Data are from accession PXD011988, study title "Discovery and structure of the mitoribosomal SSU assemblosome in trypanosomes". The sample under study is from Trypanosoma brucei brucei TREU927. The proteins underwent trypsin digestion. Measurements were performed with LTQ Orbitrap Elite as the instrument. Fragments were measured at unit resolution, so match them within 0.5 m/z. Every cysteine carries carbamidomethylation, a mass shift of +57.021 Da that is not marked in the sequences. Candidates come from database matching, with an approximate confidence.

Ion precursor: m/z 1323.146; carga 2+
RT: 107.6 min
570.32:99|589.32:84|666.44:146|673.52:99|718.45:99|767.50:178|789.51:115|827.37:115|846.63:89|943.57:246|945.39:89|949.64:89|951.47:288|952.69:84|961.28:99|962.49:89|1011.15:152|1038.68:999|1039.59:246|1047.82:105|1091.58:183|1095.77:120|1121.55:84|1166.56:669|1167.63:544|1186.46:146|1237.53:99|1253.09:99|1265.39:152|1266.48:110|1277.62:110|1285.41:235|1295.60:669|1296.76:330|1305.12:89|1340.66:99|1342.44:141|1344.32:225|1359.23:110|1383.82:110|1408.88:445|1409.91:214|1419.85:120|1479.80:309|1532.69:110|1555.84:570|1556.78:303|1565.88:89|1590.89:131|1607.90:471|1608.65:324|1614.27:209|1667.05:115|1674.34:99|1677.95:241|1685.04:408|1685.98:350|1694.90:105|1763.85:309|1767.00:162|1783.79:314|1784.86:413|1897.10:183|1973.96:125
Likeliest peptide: GDTEFQALVEFIEGASYDQLISGR (90%)
PTMs: none; Elemental formula: C117H177N29O41; Monoisotopic mass: 2644.2657 Da; Matched intensity: 65%; Bonds covered: 10 of 23; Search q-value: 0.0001; Protein match: Uncharacterized protein (Tb10.70.4220, Q38BS2); Residues: 81-104; Precursor neutral mass: 2644.277 Da; Order not shown by the fragments: G1-A7, G14-A15, Y17-D18, Q19-R24
Ion assignments:
570.32:99 = unknown|589.32:84 = unknown|666.44:146 = unknown|673.52:99 = y6+|718.45:99 = unknown|767.50:178 = unknown|789.51:115 = unknown|827.37:115 = unknown|846.63:89 = unknown|943.57:246 = b9-H2O+|945.39:89 = unknown|949.64:89 = unknown|951.47:288 = y8+|952.69:84 = unknown|961.28:99 = unknown|962.49:89 = unknown|1011.15:152 = unknown|1038.68:999 = y9+|1039.59:246 = y9+ iso1|1047.82:105 = unknown|1091.58:183 = y10-H2O+|1095.77:120 = unknown|1121.55:84 = unknown|1166.56:669 = y11+|1167.63:544 = y11+ iso1|1186.46:146 = unknown|1237.53:99 = b11+|1253.09:99 = unknown|1265.39:152 = unknown|1266.48:110 = unknown|1277.62:110 = y12-H2O+|1285.41:235 = unknown|1295.60:669 = y12+|1296.76:330 = y12+ iso1|1305.12:89 = unknown|1340.66:99 = unknown|1342.44:141 = unknown|1344.32:225 = unknown|1359.23:110 = unknown|1383.82:110 = unknown|1408.88:445 = y13+|1409.91:214 = y13+ iso1|1419.85:120 = unknown|1479.80:309 = b13+|1532.69:110 = unknown|1555.84:570 = y14+|1556.78:303 = y14+ iso1|1565.88:89 = unknown|1590.89:131 = b15-NH3+|1607.90:471 = b15+|1608.65:324 = unknown|1614.27:209 = unknown|1667.05:115 = unknown|1674.34:99 = unknown|1677.95:241 = b16-NH3+|1685.04:408 = y15+|1685.98:350 = y15+ iso1|1694.90:105 = b16+|1763.85:309 = unknown|1767.00:162 = y16-NH3+|1783.79:314 = y16+|1784.86:413 = y16+ iso1|1897.10:183 = y17+|1973.96:125 = unknown